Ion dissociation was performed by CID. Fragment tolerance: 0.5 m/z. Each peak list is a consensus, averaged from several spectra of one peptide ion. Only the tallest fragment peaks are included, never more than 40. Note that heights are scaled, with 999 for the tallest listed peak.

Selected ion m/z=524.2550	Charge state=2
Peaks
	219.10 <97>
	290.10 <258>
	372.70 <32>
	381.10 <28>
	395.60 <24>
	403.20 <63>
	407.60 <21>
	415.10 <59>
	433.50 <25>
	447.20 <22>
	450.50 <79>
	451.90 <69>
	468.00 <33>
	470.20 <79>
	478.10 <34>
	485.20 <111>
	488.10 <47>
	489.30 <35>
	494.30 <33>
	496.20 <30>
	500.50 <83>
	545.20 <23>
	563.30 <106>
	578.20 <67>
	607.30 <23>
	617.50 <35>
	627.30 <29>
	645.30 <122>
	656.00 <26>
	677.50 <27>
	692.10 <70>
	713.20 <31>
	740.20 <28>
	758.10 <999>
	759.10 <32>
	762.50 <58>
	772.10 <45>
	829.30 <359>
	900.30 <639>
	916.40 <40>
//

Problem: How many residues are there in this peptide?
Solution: Peptide length = 9 residues.

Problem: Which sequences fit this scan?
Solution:
  IEIEC[Carbamidomethyl]IAAE, almost certain

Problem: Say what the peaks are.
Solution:
219.10,y2+
290.10,y3+
403.20,y4+
563.30,y5+
692.10,y6+
485.20,b4+
645.30,b5+
758.10,b6+
829.30,b7+
900.30,b8+
545.20,y5-H2O+
916.40,y8-H2O+
627.30,b5-H2O+
740.20,b6-H2O+
759.10,b6+ isotope

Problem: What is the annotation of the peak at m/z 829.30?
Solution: m/z: 829.30 | Ion: b7+ | Description: the first 7 residues (IEIECIA), charge 1+

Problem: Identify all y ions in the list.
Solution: y2, y3, y4, y5 and y6.